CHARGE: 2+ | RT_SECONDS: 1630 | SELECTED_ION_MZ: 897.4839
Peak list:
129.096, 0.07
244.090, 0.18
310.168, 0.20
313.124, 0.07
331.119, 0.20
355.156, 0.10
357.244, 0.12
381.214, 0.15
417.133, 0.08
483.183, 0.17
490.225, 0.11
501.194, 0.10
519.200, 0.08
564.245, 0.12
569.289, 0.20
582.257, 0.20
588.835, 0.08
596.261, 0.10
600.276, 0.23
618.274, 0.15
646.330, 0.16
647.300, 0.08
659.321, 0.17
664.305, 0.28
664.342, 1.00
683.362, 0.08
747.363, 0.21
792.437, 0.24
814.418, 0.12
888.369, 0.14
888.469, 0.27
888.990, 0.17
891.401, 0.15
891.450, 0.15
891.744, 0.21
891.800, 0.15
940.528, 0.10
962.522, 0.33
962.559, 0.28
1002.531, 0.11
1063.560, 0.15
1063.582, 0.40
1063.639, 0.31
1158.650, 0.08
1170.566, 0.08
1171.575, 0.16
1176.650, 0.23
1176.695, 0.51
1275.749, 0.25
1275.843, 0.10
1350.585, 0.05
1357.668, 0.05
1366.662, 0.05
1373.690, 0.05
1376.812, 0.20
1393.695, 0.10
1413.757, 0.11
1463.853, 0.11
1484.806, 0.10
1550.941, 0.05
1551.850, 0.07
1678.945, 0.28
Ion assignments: y3 381.214, y6 664.342, y7 792.437, y9 962.522, y10 1063.582, y11 1176.650, y11++ 588.835, y12 1275.749, b2 244.090, b3 331.119, b5 519.200, b6 618.274, y6-H2O 646.330, y6-NH3 647.300, y11-H2O 1158.650, b5-H2O 501.194, precursor-H2O++ 888.469
Putative peptide: DQSSTVLTGLKPGEAYK
Estimated confidence: 99%
Elemental formula: C78H128N20O28
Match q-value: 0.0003
Protein's organism: Mus musculus
Neutral mass: 1792.953 Da
Stretches of unproven order: D1-Q2, S4-T5, G9-L10, P12-E14, A15-K17

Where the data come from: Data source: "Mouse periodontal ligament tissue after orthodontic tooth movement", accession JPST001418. The sample originates from Mus musculus. The study profiles the extracellular matrix proteome of mouse molar periodontal ligament and how it changes under mechanical loading. Orthodontic tooth movement was induced with a coil spring for 14 days, the contralateral molar served as control, and the mesial (compression) and distal (tension) sides of the ligament were laser-microdissected and analysed separately. The sample: strain: C57BL/6J; material: periodontal ligament, distal side (tension); treatment: orthodontic tooth movement (Ni-Ti coil spring, 25 gf); time: 14 days. Protein cleavage by trypsin. What were the spectra measured on? TripleTOF 5600.